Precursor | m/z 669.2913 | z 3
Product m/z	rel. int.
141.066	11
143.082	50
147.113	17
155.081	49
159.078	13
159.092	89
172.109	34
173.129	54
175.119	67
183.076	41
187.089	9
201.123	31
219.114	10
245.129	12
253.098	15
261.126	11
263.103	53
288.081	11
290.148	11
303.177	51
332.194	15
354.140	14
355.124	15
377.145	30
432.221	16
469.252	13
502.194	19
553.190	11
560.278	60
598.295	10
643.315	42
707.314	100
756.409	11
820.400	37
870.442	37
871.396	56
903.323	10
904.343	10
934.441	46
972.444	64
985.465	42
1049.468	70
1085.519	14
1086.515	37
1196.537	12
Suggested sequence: QAGDDTWM(+15.99)LTGTDEHGQK
Confidence: strong, 90%
Mods: oxidation on M8 | Calculated monoisotopic mass: 2004.8483 Da | Error: +1.9 ppm | Intensity explained: 28% | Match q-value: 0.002 | Order taken from the database: Q1-M8, G11-D13, G16-Q17
Marked peaks: y1 at 147.113, imm. W at 159.092, a2 at 172.109, b2-NH3 at 183.076, internal GDD at 288.081, y3 at 332.194, b4-H2O at 354.140, b4-NH3 at 355.124, y4 at 469.252, y5 at 598.295, y8 at 871.396, b8-H2O at 903.323, y9 at 972.444, y10 at 1085.519
Apparently also in the isolation window: AAFDNLM(+15.99)QEQR (2+), giving b2 at 143.082, y1 at 175.119, b3 at 290.148, y2 at 303.177, y3 at 432.221, y4 at 560.278, y5 at 707.314, y6 at 820.400, y7 at 934.441, y8 at 1049.468, y9 at 1196.537

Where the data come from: The sample was taken from Microbacterium sp. enzyme=trypsin. For these measurements the instrument was Q Exactive HF.